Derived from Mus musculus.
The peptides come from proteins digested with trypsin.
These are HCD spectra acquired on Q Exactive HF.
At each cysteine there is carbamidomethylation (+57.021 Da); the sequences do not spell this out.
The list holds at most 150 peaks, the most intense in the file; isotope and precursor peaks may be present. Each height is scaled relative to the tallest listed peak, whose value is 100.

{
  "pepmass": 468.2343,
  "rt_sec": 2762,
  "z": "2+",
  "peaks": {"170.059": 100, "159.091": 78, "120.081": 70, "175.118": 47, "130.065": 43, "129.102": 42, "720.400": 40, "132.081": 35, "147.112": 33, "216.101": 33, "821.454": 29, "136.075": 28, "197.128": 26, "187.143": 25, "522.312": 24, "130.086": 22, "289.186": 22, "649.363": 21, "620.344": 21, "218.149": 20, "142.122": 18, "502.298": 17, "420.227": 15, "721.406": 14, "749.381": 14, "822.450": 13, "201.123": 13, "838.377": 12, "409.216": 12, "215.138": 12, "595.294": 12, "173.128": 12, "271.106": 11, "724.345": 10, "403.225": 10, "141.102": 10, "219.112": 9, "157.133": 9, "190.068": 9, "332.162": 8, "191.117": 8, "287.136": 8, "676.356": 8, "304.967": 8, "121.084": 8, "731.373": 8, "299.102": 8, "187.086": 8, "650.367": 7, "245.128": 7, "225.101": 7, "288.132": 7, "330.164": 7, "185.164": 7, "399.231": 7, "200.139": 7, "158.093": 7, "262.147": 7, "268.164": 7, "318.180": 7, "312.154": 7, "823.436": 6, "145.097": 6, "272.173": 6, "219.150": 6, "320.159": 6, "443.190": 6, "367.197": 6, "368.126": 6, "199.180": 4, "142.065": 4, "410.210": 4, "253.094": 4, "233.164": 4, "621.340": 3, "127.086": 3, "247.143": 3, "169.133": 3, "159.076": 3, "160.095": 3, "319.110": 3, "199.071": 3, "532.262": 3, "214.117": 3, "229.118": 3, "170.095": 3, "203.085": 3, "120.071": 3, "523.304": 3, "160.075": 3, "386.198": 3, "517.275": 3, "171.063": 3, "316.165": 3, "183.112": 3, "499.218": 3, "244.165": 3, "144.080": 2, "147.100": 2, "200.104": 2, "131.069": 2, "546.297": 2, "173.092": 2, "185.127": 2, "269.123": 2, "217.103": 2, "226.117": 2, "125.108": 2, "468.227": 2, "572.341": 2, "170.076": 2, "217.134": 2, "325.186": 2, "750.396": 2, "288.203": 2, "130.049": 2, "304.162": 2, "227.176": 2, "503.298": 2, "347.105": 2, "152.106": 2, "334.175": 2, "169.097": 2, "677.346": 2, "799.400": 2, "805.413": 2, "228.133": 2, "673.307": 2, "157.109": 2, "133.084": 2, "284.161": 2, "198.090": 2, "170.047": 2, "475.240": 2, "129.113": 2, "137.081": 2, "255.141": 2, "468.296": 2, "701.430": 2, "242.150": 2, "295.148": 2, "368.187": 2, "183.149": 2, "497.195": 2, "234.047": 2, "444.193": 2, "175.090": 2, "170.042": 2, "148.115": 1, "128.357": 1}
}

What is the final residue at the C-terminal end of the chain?
K = lysine.

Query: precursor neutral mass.
934.454 Da, found by subtracting 1.00728 from the m/z and multiplying the difference by 2.

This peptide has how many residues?
8 residues.

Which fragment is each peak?
imm. W (159.09), y1-18 (129.10), y1 (147.11), y1-17 (130.09), y3 (289.19), y6 (620.34), y2 (218.15), y4 (420.23), y7 (749.38), y2-17 (201.12), internal SLM (332.16), y7-18 (731.37), a2 (288.13), internal ESL (330.16), y2-18 (200.14), internal ESL-18 (312.15), y2 13C (219.15), imm. W 13C (160.10), internal LMA (316.17), y1 13C (148.12)

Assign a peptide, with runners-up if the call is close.
WESLMAAK
Probability correct: 99%

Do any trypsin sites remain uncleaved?
It has none.